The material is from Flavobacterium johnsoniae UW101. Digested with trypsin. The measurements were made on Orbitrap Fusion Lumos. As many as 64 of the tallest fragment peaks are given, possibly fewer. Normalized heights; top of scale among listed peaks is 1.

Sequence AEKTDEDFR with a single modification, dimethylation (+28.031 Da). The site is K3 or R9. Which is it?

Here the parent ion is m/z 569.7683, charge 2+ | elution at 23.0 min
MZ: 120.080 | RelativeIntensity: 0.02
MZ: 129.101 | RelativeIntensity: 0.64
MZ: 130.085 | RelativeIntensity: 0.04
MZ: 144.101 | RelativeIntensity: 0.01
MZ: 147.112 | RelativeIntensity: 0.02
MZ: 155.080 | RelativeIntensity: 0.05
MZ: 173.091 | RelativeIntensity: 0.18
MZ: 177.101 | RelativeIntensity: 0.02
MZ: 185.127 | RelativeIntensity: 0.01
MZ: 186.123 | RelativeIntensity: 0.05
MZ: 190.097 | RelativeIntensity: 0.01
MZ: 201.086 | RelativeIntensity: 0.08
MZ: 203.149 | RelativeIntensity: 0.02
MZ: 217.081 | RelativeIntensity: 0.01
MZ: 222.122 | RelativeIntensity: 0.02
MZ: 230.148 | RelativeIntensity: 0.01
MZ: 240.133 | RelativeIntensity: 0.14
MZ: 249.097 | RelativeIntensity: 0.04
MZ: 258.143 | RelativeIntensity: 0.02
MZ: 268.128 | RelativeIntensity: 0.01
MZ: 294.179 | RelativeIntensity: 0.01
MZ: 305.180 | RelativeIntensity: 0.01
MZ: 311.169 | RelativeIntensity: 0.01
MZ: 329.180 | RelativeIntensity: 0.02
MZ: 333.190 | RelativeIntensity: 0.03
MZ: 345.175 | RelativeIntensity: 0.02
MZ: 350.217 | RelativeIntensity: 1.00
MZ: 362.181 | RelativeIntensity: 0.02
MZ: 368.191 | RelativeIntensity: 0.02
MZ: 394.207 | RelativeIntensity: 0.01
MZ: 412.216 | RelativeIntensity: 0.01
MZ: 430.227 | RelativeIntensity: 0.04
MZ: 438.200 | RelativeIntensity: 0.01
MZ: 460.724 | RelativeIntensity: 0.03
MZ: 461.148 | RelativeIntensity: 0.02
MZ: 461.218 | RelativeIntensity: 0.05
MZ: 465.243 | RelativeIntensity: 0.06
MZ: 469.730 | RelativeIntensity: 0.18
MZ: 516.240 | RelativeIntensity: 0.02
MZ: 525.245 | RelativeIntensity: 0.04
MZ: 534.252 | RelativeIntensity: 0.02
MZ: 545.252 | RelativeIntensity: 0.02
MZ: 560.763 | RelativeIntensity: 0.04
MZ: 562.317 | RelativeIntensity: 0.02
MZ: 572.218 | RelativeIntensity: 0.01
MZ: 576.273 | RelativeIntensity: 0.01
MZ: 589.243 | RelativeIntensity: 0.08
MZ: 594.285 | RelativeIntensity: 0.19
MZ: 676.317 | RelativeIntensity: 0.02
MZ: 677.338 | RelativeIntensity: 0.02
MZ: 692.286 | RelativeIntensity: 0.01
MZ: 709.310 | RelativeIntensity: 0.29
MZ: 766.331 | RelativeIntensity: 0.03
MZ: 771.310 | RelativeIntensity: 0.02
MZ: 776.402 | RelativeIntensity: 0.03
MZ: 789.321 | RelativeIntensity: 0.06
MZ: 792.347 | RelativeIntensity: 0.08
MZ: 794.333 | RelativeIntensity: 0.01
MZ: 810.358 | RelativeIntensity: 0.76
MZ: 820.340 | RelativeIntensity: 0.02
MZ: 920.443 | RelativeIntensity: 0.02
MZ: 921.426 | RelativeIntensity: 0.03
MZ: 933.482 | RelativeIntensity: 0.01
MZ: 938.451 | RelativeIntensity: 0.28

R9 bears the modification, and the peptide is AEKTDEDFR[Dimethyl]. Putting the modification on R9 matches y2+ at 350.217, y5+ at 709.310 and y6+ at 810.358; putting it on K3 does not.

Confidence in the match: 90%
Peak assignments: 120.080 F immonium | 173.091 a2+ | 186.123 y1-NH3+ | 201.086 b2+ | 203.149 y1+ | 217.081 int TD | 230.148 int KT | 240.133 int EK-H2O | 258.143 int EK | 311.169 b3-H2O+ | 329.180 b3+ | 333.190 y2-NH3+ | 345.175 int KTD | 350.217 y2+ | 412.216 b4-H2O+ | 430.227 b4+ | 460.724 y7-H2O++ | 461.148 int TDED | 461.218 y7-NH3++ | 465.243 y3+ | 469.730 y7++ | 525.245 y8-H2O++ | 534.252 y8++ | 545.252 b5+ | 560.763 parent-H2O++ | 576.273 y4-H2O+ | 594.285 y4+ | 692.286 y5-NH3+ | 709.310 y5+ | 771.310 b7-H2O+ | 789.321 b7+ | 792.347 y6-H2O+ | 810.358 y6+ | 920.443 y7-H2O+ | 921.426 y7-NH3+ | 938.451 y7+